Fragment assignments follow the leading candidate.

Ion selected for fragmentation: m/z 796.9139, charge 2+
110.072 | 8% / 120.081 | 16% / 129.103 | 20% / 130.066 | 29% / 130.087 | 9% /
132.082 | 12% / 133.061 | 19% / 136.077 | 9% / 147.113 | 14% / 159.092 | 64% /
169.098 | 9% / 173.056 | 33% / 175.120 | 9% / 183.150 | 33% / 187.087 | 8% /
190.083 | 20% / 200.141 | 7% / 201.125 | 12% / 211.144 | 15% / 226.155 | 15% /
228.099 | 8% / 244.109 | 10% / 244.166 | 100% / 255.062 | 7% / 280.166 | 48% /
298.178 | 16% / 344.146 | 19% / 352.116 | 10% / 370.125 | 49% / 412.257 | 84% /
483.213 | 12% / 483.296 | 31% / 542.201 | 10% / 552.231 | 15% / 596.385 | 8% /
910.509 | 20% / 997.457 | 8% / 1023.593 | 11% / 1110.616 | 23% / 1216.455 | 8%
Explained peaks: y1 147.113, y2 244.166, y4 412.257, y5 483.296, y6 596.385, y9 910.509, y10 1023.593, y11 1110.616, b3 370.125, b4 483.213, b9 997.457, y1-H2O 129.103, y1-NH3 130.087, y2-H2O 226.155, y3-NH3 298.178, b2-H2O 255.062, b3-H2O 352.116, b5-H2O 552.231, internal-AP 169.098, internal-PL-CO 183.150, internal-LS 201.125, internal-PL 211.144
Best candidate: (+27.99)-DEPLSLDQALAPAPK (confidence 85%)
Modified residues: formylation on the N-terminus
Precursor mass error: +2.4 ppm
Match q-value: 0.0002
Source protein: BTB domain-containing protein (SMACR_07310, A0A8S8ZHR1)
Taxon: Sordaria macrospora
Neutral mass: 1591.813 Da
Stretches of unproven order: D1-P3, D7-A9, P12-A13

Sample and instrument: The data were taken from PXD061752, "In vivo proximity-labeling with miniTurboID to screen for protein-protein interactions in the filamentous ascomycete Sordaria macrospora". Sample from Sordaria macrospora. Conditions of this sample: material: mycelium, biotin affinity-enriched proteins; medium: Biomalt maize medium. Enzymatic digestion was performed using trypsin. Recorded on Q Exactive HF. Where isotope peaks gave a fragment's charge, it was converted to its singly charged m/z.